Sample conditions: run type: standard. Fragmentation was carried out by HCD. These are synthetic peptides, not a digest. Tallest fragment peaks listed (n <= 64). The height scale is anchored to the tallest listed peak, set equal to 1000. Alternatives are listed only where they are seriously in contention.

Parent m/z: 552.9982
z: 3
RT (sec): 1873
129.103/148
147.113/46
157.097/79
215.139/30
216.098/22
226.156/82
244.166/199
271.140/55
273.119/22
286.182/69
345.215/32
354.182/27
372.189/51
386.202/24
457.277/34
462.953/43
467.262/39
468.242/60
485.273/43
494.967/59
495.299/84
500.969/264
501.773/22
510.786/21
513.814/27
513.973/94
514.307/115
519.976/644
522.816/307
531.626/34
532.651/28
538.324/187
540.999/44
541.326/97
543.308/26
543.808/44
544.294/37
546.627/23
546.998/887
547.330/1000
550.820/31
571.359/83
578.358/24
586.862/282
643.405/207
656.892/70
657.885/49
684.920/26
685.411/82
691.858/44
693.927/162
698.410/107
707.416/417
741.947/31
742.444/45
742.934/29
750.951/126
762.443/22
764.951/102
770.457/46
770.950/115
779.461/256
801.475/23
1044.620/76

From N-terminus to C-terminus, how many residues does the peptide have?
Number of residues: 15.

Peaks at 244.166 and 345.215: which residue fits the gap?
The gap equals 101.049 and corresponds to threonine (T), which has a residue mass of 101.048.

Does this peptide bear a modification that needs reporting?
No reportable modification.

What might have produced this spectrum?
{"VGNTLKPFSRVLTPK": "high, 99%"}

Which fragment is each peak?
* 129.103 = a2
* 147.113 = y1
* 157.097 = b2
* 215.139 = internal-TL
* 216.098 = internal-NT
* 226.156 = y2-H2O
* 244.166 = y2
* 271.140 = b3
* 273.119 = internal-GNT
* 345.215 = y3
* 354.182 = b4-H2O
* 372.189 = b4
* 386.202 = internal-GNTL
* 457.277 = a5
* 462.953 = y12^3+
* 467.262 = b5-H2O
* 468.242 = b5-NH3
* 485.273 = b5
* 500.969 = y13^3+
* 513.814 = y9-H2O^2+
* 514.307 = y9-NH3^2+
* 519.976 = y14^3+
* 522.816 = y9^2+
* 546.998 = p-H2O^3+
* 547.330 = p-H2O^3+ isotope
* 550.820 = b10^2+
* 586.862 = y10^2+
* 643.405 = y11^2+
* 656.892 = b12^2+
* 684.920 = y12-H2O^2+
* 685.411 = y12-NH3^2+
* 693.927 = y12^2+
* 698.410 = b13-H2O^2+
* 707.416 = b13^2+
* 741.947 = y13-H2O^2+
* 742.444 = y13-H2O^2+ isotope
* 750.951 = y13^2+
* 770.457 = y14-H2O^2+
* 770.950 = y14-NH3^2+
* 779.461 = y14^2+
* 1044.620 = y9